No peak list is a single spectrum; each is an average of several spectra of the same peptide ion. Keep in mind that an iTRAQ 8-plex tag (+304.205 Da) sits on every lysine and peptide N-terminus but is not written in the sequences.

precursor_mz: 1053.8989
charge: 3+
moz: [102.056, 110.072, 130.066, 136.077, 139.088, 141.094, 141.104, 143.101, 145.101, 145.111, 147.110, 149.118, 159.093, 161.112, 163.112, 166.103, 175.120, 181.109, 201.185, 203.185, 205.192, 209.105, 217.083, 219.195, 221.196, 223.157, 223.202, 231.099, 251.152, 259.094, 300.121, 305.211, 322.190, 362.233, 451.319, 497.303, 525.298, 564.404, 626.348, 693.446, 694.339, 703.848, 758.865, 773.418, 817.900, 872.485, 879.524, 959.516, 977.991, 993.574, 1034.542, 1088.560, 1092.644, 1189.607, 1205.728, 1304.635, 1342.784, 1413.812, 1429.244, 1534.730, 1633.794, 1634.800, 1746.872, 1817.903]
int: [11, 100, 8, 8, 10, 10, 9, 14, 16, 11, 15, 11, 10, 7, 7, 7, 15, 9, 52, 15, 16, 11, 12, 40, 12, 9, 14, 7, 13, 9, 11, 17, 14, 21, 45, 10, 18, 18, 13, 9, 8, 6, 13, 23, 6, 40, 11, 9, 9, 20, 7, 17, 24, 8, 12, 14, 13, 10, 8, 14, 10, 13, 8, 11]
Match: GYTFVSETDTEVIAHLVNWELK
Reliability: 99%
Other candidates: -
Modifications: only the fixed ones
Formula: C131[13C]14H223N33[15N]2O43
Calculated monoisotopic mass: 3158.6749 Da
Share of listed intensity explained: 63%
Peak labels: 451.319 = y1; 564.404 = y2; 693.446 = y3; 879.524 = y4; 993.574 = y5; 1092.644 = y6; 1205.728 = y7; 1342.784 = y8; 1413.812 = y9; 362.233 = b1; 525.298 = b2; 626.348 = b3; 773.418 = b4; 872.485 = b5; 959.516 = b6; 1088.560 = b7; 1189.607 = b8; 1304.635 = b9; 1534.730 = b11; 1633.794 = b12; 1746.872 = b13; 1817.903 = b14; 977.991 = b15 2+; 1034.542 = b16 2+; 181.109 = internal AH-CO; 209.105 = internal AH; 217.083 = internal SE; 223.157 = internal HL-CO; 231.099 = internal ET; 251.152 = internal HL; 322.190 = internal IAH; 102.056 = Imm-E; 110.072 = Imm-H; 136.077 = Imm-Y; 159.093 = Imm-W; 305.211 = whole tag; 1634.800 = b12 iso1

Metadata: The biological source of the sample is Escherichia coli. The peptide ions were fragmented by HCD.